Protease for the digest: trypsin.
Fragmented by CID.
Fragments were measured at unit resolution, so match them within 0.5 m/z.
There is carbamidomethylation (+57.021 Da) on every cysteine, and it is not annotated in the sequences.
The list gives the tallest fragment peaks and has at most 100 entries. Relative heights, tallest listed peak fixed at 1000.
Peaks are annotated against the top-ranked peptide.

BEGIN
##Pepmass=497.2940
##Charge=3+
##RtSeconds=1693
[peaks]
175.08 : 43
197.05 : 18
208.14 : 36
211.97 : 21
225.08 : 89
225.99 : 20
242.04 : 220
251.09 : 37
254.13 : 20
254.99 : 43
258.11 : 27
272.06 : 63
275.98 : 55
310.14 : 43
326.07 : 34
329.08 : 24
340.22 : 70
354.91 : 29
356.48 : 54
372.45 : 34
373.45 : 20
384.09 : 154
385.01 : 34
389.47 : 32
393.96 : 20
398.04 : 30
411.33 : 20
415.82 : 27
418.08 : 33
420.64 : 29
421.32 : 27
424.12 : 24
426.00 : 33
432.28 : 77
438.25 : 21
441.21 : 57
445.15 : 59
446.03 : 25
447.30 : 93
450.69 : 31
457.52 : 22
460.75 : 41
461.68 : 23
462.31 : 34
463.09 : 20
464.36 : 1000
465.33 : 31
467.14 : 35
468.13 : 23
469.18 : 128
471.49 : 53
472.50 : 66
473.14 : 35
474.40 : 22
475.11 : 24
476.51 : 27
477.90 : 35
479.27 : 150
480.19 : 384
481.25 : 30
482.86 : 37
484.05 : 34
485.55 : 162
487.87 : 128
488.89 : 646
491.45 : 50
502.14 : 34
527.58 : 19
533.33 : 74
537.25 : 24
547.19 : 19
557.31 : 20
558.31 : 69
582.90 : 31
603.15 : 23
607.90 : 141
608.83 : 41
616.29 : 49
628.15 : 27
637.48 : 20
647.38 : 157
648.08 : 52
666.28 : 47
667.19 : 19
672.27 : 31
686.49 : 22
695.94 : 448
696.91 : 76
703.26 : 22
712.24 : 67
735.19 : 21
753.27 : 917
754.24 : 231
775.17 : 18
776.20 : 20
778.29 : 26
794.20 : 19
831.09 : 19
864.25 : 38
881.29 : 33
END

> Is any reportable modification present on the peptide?
No, there is none to report.

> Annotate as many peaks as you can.
647.38: y(11)^2
695.94: y(12)^2
464.36: y(12)^3
607.90: b(11)^2

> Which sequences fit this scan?
VPEVPKKPIPEEK, probability 0.99

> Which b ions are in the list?
b11.